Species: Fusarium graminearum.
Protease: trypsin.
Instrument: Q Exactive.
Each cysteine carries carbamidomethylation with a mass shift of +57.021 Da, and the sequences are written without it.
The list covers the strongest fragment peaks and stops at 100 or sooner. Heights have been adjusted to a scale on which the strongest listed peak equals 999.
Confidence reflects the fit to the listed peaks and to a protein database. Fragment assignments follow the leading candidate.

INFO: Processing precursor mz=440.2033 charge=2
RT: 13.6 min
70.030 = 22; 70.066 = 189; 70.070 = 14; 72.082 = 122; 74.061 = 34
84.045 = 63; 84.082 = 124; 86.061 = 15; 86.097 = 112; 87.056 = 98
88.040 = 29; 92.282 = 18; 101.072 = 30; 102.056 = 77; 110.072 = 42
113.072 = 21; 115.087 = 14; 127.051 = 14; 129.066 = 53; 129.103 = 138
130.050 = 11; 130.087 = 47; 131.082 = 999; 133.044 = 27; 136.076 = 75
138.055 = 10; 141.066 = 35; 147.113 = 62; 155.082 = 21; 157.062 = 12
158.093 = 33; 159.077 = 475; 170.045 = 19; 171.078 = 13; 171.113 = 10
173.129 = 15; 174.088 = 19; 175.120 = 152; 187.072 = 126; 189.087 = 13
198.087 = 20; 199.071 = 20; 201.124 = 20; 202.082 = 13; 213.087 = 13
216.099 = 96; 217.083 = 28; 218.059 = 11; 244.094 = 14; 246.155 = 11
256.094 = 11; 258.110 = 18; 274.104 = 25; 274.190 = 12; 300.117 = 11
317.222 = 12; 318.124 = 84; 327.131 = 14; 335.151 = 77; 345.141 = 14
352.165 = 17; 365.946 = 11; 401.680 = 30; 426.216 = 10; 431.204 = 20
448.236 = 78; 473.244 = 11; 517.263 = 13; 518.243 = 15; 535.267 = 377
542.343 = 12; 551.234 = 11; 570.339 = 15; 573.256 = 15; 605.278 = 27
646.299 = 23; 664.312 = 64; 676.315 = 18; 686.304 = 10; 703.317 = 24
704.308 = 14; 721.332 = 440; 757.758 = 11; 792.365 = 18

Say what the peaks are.
y1+ +R (175.120); y2+ +C (335.151); y3+ +L (448.236); y4+ +S (535.267); y5+ +E (664.312); y6+ +G (721.332); y7+ +A (792.365); b2+ +SA (159.077); b3+ +G (216.099); b4+ +E (345.141); y1-NH3+ (158.093); y2-NH3+ (318.124); y4-NH3+ (518.243); y5-H2O+ (646.299); y6-H2O+ (703.317); y6-NH3+ (704.308); y6-H2O++ (352.165); b2-H2O+ (141.066); b3-H2O+ (198.087); b4-H2O+ (327.131); a2+ (131.082); precursor-H2O++ (431.204); int. AG-CO (101.072); int. AG (129.066); int. SL-CO (173.129); int. GE (187.072); int. ES-CO (189.087); int. ES-H2O (199.071); int. SL (201.124); int. ES (217.083); int. GES-H2O (256.094); int. AGE (258.110); int. GES (274.104); immonium E-H2O (84.045); immonium L/I (86.097); immonium E (102.056); immonium C(cam) (133.044)

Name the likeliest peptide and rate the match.
* SAGESLCR (prob. 99%)

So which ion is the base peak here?
The annotation at m/z 131.082 is a2+, which stands for the first 2 residues (SA), charge 1+, minus CO.

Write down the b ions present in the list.
b2, b3 and b4.